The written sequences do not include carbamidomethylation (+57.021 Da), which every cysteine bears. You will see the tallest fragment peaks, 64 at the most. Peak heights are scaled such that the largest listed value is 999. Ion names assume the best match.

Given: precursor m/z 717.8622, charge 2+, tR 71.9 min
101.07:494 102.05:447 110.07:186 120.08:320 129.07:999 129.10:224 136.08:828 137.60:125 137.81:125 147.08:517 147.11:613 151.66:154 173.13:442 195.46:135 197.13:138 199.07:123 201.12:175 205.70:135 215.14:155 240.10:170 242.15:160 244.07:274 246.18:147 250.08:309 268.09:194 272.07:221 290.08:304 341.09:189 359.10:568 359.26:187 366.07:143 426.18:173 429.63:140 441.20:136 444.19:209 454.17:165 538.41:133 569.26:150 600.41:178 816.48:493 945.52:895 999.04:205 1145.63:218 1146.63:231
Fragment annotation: y8 at 945.52 | y1 at 147.11 | b3-H2O at 359.10 | immonium Q at 101.07 | y7 at 816.48 | a1 at 102.05 | b2 at 290.08 | y10 isotope at 1146.63 | y1-H2O at 129.10 | b2-H2O at 272.07 | y10 at 1145.63 | y3 at 359.26 | y5 at 600.41 | y2 at 246.18
Rank 1: ECSIESEIQIVK, probability 0.99
Chemical formula: C60H103N15O23S | Precursor error: +1.8 ppm | Intensity explained: 42% | Protein match: Porphobilinogen deaminase (hemC, A0AAD1G4J4) | Location: 28-39 | Species: Helicobacter pylori | Order taken from the database: E1-C2, S3-I4, S6-E7, I8-Q9

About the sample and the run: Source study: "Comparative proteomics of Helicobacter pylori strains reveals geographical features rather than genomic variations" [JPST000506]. Recorded for this sample: organism: Helicobacter pylori. The proteins were cleaved with trypsin.